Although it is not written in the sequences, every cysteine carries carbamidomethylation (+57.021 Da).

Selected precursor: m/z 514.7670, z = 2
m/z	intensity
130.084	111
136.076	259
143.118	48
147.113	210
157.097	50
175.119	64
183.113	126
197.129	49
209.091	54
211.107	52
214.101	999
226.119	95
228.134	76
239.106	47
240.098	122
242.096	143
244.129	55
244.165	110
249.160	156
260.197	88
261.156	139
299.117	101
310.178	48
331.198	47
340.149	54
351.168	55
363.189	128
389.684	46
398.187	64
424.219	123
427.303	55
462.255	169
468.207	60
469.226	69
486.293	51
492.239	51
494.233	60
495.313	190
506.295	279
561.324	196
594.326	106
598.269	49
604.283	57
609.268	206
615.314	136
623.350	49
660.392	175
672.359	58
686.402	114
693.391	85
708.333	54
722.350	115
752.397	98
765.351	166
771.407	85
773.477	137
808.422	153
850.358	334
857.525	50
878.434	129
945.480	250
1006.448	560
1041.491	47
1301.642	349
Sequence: (-17.03)-QVEQVVDTK
Estimated confidence: high
Lower-ranked matches: -
Modified residues: cyclisation to pyroglutamate on the N-terminus
Calculated mass: 1027.5186 Da
Cleavages seen: 6 of 8
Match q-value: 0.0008
Precursor neutral mass: 1027.519 Da
Fragment annotation:
130.084	111	y1-NH3
136.076	259	n/a
143.118	48	n/a
147.113	210	y1
157.097	50	n/a
175.119	64	n/a
183.113	126	a2
197.129	49	n/a
209.091	54	n/a
211.107	52	b2
214.101	999	n/a
226.119	95	n/a
228.134	76	n/a
239.106	47	n/a
240.098	122	n/a
242.096	143	n/a
244.129	55	n/a
244.165	110	n/a
249.160	156	n/a
260.197	88	n/a
261.156	139	n/a
299.117	101	n/a
310.178	48	n/a
331.198	47	n/a
340.149	54	b3
351.168	55	n/a
363.189	128	y3
389.684	46	n/a
398.187	64	n/a
424.219	123	n/a
427.303	55	n/a
462.255	169	y4
468.207	60	b4
469.226	69	n/a
486.293	51	n/a
492.239	51	n/a
494.233	60	n/a
495.313	190	n/a
506.295	279	n/a
561.324	196	y5
594.326	106	n/a
598.269	49	n/a
604.283	57	n/a
609.268	206	n/a
615.314	136	n/a
623.350	49	n/a
660.392	175	n/a
672.359	58	y6-NH3
686.402	114	n/a
693.391	85	n/a
708.333	54	n/a
722.350	115	n/a
752.397	98	n/a
765.351	166	n/a
771.407	85	n/a
773.477	137	n/a
808.422	153	n/a
850.358	334	n/a
857.525	50	n/a
878.434	129	n/a
945.480	250	n/a
1006.448	560	n/a
1041.491	47	n/a
1301.642	349	n/a

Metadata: Sample details: organism: Cuerna striata; material: spermatostyles (pooled from several males); extract: SDS-PAGE gel slice, in-gel tryptic digest; fraction: gel slice 3. Digestion: trypsin. Instrument: Orbitrap Fusion Lumos.